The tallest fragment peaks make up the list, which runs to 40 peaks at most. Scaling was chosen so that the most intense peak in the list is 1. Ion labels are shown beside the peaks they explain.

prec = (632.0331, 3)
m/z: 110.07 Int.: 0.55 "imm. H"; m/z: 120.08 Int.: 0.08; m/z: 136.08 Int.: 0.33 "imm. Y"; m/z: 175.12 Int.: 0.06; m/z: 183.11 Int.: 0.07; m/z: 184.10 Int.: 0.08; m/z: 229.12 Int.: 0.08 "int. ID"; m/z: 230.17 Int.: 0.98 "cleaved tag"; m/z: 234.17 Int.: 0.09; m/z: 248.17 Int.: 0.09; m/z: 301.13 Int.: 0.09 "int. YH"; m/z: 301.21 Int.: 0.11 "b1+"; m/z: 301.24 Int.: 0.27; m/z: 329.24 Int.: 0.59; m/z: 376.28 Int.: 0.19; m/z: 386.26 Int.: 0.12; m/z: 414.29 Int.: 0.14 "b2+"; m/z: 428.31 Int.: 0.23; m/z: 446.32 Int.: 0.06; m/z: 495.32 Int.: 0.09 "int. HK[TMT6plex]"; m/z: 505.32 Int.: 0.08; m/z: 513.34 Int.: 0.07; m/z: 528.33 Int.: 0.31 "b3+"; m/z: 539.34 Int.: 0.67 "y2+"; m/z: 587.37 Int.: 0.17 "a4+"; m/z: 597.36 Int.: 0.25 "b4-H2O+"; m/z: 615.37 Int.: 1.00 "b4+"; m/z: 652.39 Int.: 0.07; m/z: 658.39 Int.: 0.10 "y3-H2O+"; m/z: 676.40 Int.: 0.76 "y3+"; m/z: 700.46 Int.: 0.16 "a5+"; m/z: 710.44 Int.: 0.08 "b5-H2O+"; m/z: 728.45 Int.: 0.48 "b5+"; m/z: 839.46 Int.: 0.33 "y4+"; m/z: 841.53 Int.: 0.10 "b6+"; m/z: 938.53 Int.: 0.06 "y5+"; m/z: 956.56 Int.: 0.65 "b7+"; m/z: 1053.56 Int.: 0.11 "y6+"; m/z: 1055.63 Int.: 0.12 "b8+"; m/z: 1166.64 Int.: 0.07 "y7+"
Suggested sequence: [TMT6plex]-ALNSIIDVYHK[TMT6plex]Y
Reliability: confident, 99%
Alternative assignments: n/a
Modifications: a TMT 6/10/11-plex tag on the N-terminus and a TMT 6/10/11-plex tag on K11; Precursor mass error: +0.5 ppm; Matched intensity: 78%; Bond coverage: 10 of 11; From protein: Protein S100-A8 (S100A8, P05109); Location: 8-19; Protein's organism: Homo sapiens; Precursor neutral mass: 1893.077 Da; Peptide ends: one end was not made by the enzyme; Order taken from the database: K11-Y12

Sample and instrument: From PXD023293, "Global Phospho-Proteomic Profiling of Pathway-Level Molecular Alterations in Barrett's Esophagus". Taxonomy: Homo sapiens. Sample details: material: esophageal biopsy; multiplexed: Barrett's esophagus, paired adjacent normal and non-Barrett's control biopsies. Digested with trypsin. The mass spectrometer used for acquisition was Q Exactive HF-X. Peaks come from MaxQuant's processed lists, in which most multiply charged fragments are given as 1+.